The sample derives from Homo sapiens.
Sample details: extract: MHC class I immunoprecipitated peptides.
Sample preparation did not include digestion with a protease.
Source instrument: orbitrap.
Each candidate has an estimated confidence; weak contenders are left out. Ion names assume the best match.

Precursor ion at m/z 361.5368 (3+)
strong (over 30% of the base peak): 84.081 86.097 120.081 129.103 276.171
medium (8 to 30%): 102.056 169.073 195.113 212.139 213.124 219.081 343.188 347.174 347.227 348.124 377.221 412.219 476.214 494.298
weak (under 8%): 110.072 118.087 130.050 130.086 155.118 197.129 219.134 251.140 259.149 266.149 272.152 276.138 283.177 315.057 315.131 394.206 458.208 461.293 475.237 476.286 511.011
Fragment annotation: 118.09 = y1 | 219.13 = y2 | 347.23 = y3 | 494.30 = y4 | 276.14 = b2 | 347.17 = b3 | 476.21 = b4 | 476.29 = y4-H2O | 212.14 = b2-CH4SO | 283.18 = b3-CH4SO | 412.22 = b4-CH4SO | 458.21 = b4-H2O | 348.12 = int. M[Oxidation]AE | 377.22 = int. FKT | 84.08 = Imm-K-NH3 | 86.10 = Imm-L/I | 102.06 = Imm-E | 120.08 = Imm-F
Peptide call: KM[Oxidation]AEIFKTV
Certainty: firm, 99%
Close rivals: none found
Modifications: oxidation on M2 | Theoretical neutral mass: 1081.5842 Da | Precursor mass error: +4.1 ppm | Backbone bonds with an ion: 7 of 8 | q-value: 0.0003 | Protein: 1-phosphatidylinositol 4,5-bisphosphate phosphodiesterase epsilon-1 (PLCE1, Q9P212) | Position in protein: 1496-1504 | Order taken from the database: K1-M2